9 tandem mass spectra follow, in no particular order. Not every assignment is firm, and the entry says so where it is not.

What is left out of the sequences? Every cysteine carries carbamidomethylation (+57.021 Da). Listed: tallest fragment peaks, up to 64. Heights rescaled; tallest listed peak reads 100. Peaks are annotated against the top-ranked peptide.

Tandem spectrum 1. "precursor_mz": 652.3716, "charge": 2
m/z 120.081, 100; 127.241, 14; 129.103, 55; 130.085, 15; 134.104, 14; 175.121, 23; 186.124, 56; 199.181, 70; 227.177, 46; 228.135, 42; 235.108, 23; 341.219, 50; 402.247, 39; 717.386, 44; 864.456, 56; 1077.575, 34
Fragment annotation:
120.081: immonium F
175.121: y1
199.181: a2
227.177: b2
228.135: internal LN
235.108: internal FS
341.219: b3
402.247: y3
717.386: y6
864.456: y7
1077.575: y9
Top candidate: ILNVFSLDQVR
How sure: 0.99
PTMs: none
Elemental formula: C59H98N16O17
Precursor error: -0.7 ppm
Bond coverage: 6 of 10

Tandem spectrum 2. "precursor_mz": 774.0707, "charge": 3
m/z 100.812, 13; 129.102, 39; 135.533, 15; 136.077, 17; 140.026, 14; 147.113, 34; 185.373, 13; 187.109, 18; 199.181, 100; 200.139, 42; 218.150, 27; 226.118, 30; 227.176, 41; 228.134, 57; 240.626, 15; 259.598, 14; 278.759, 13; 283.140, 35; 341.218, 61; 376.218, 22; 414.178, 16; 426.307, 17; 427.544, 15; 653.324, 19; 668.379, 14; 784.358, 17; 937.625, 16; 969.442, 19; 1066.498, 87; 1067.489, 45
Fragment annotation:
129.102: y1-H2O
136.077: immonium Y
147.113: y1
187.109: internal SV
199.181: a2
200.139: y2-H2O
218.150: y2
227.176: b2
228.134: internal IN
283.140: internal PGQ
341.218: b3
376.218: y4
414.178: internal PGQM
653.324: y6
784.358: y7
969.442: y9
1066.498: y10
Top candidate: IINITSVVGSVGNPGQMNYSAAK
How sure: 0.90
PTMs: none
Elemental formula: C100H166N28O33S
Precursor error: +0.4 ppm
Bond coverage: 9 of 22
Taxon: Cupriavidus necator

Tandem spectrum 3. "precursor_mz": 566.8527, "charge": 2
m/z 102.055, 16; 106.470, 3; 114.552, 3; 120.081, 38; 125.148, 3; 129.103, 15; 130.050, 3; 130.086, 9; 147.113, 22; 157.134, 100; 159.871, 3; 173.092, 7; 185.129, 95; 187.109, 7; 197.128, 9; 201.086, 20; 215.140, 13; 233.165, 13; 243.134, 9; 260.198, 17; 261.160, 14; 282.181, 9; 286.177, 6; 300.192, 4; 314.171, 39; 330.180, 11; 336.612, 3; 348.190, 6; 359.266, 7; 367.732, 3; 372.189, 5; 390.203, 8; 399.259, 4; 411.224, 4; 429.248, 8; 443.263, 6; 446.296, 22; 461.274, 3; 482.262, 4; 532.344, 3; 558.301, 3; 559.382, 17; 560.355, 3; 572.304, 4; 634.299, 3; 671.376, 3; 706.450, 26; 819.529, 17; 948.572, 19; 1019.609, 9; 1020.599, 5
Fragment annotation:
102.055: immonium E
120.081: immonium F
129.103: y1-H2O
130.086: y1-NH3
147.113: y1
157.134: a2
173.092: internal AE-CO
185.129: b2
187.109: internal SV
201.086: internal AE
215.140: internal EL-CO
233.165: internal LF-CO
243.134: internal EL
260.198: y2
261.160: internal LF
282.181: internal LSV-H2O
286.177: a3
300.192: internal LSV
314.171: b3
330.180: internal FLS-H2O
348.190: internal FLS
359.266: y3
372.189: internal ELF-H2O
390.203: internal ELF
446.296: y4
461.274: internal LFLS
559.382: y5
706.450: y6
819.529: y7
948.572: y8
1019.609: y9
Top candidate: LAELFLSVLK
How sure: 0.99
PTMs: none
Elemental formula: C55H93N11O14
Precursor error: +0.4 ppm
Bond coverage: 9 of 9
Taxon: Cupriavidus necator

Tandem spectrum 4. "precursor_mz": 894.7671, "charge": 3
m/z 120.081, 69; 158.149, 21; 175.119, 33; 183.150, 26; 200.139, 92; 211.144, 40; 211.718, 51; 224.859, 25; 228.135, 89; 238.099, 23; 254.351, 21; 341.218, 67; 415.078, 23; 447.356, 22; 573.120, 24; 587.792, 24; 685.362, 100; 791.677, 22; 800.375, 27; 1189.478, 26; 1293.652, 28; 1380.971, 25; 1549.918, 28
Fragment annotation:
120.081: immonium F
175.119: y1
183.150: internal IP-CO
200.139: a2
211.144: internal IP
228.135: b2
341.218: b3
685.362: y7
Top candidate: NLIPFLDM(+15.99)AYQGFADGIDPDGAAVR
How sure: 0.60
Other contenders: none of these [0.40]

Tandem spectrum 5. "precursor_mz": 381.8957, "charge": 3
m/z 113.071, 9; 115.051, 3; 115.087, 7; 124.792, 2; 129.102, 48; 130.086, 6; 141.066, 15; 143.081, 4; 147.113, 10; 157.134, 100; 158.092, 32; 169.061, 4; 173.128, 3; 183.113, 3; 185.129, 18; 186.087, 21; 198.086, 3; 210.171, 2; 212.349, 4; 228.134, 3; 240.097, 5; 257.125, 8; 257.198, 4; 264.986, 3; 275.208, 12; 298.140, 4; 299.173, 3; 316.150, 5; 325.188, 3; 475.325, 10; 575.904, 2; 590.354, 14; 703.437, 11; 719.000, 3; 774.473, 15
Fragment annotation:
115.087: internal AA-CO
129.102: y1-H2O
130.086: y1-NH3
143.081: internal AA
147.113: y1
157.134: a2
158.092: internal NA-CO
185.129: b2
186.087: internal NA
228.134: internal LN
257.125: internal NAA
257.198: y2-H2O
275.208: y2
298.140: internal LDS-H2O
299.173: b3
316.150: internal LDS
475.325: y4
590.354: y5
703.437: y6
774.473: y7
Top candidate: ALNAALDSIKK
How sure: 0.99
PTMs: none
Elemental formula: C50H90N14O16
Precursor error: -0.6 ppm
Bond coverage: 8 of 10
Taxon: Cupriavidus necator

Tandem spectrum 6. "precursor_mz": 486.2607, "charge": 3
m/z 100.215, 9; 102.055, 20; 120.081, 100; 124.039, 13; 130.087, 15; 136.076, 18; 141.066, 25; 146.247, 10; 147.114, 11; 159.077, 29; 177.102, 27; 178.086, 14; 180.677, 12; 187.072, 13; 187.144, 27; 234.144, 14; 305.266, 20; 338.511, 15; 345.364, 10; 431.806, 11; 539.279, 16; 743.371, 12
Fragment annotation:
102.055: immonium E
120.081: immonium F
130.087: y1-NH3
147.114: y1
159.077: a2
187.072: b2
234.144: y2
539.279: y5
743.371: y7
Top candidate: GETLSLIGFGTFSK
How sure: 0.90
PTMs: none
Elemental formula: C67H105N15O21
Precursor error: -0.5 ppm
Bond coverage: 5 of 13
Taxon: Cupriavidus necator

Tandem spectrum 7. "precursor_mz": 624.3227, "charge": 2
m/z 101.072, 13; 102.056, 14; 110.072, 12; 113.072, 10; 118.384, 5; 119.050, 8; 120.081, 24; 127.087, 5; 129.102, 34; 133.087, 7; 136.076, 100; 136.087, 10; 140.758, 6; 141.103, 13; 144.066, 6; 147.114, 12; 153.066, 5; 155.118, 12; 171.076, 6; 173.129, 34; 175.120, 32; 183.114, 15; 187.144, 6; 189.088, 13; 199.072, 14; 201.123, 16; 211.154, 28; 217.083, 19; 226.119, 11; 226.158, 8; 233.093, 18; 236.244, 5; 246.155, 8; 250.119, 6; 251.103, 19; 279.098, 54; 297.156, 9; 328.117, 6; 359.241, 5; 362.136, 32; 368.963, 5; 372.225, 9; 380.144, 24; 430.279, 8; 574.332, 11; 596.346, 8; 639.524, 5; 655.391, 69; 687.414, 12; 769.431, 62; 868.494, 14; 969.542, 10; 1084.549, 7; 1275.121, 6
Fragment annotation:
101.072: immonium Q
136.076: immonium Y
173.129: internal TV-CO
175.120: y1
183.114: internal TV-H2O
189.088: internal DT-CO
199.072: internal DT-H2O
201.123: internal TV
217.083: internal DT
226.119: internal PQ
246.155: y2
251.103: a2
279.098: b2
297.156: internal PQA
359.241: y3
362.136: b3-H2O
380.144: b3
430.279: y4
655.391: y6
769.431: y7
868.494: y8
969.542: y9
Top candidate: YDTVNPQALAR
How sure: 0.99
PTMs: none
Elemental formula: C54H86N16O18
Precursor error: +0.2 ppm
Bond coverage: 8 of 10
Taxon: Cupriavidus necator

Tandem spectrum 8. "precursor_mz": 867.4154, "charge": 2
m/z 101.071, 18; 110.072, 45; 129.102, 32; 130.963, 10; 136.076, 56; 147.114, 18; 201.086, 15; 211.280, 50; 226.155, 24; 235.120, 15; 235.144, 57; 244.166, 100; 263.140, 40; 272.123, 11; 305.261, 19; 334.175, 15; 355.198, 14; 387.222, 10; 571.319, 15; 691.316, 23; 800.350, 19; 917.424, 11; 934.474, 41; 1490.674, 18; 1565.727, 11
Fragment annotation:
101.071: immonium Q
110.072: immonium H
129.102: y1-H2O
136.076: immonium Y
147.114: y1
201.086: internal AE
226.155: y2-H2O
235.120: internal HP
235.144: a2
244.166: y2
263.140: b2
272.123: internal AEA
334.175: b3
355.198: y3-NH3
571.319: y5
691.316: internal PHEAQQ
800.350: b7
934.474: y8
1490.674: b13
Top candidate: VYAEAEHPHEAQQPK
How sure: 0.90
PTMs: none
Elemental formula: C76H112N22O25
Precursor error: -0.4 ppm
Bond coverage: 6 of 14
Taxon: Cupriavidus necator

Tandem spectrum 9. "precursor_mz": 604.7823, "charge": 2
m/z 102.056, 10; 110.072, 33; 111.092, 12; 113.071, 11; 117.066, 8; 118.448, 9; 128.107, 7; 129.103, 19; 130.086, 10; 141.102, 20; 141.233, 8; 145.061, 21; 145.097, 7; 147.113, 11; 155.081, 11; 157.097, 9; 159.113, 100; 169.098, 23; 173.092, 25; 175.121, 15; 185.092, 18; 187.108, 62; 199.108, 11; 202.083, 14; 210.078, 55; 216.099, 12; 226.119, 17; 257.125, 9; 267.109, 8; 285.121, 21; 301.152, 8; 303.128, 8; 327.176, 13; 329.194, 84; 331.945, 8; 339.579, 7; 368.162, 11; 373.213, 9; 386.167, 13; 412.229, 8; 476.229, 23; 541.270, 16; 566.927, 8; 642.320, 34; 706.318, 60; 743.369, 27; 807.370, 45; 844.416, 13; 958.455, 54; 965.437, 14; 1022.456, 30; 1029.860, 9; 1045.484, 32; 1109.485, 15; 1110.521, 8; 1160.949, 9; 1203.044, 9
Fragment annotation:
102.056: immonium E
117.066: internal SG-CO
145.061: internal SG
155.081: internal PG
159.113: a2
169.098: b2-H2O
175.121: y1
187.108: b2
202.083: internal SGG
216.099: internal GGT
226.119: b3-H2O
301.152: b4
303.128: internal SGGT
329.194: y3
412.229: y4-CH4SO
476.229: y4
541.270: y5-CH4SO
642.320: y6-CH4SO
706.318: y6
743.369: y7-CH4SO
807.370: y7
844.416: y8-CH4SO
958.455: y10-CH4SO
965.437: y9
1022.456: y10
1109.485: y11
Top candidate: VSGGTTTEM(+15.99)PGR
How sure: 0.99
PTMs: oxidation on M9
Elemental formula: C47H81N15O20S
Precursor error: -0.2 ppm
Bond coverage: 9 of 11
Taxon: Cupriavidus necator

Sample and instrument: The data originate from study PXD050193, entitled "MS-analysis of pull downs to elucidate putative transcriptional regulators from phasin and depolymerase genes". The biological source of the sample is Cupriavidus necator H16. Digestion enzyme: trypsin. Which instrument? Q Exactive HF. Note that fragments of known charge are reported as if singly charged.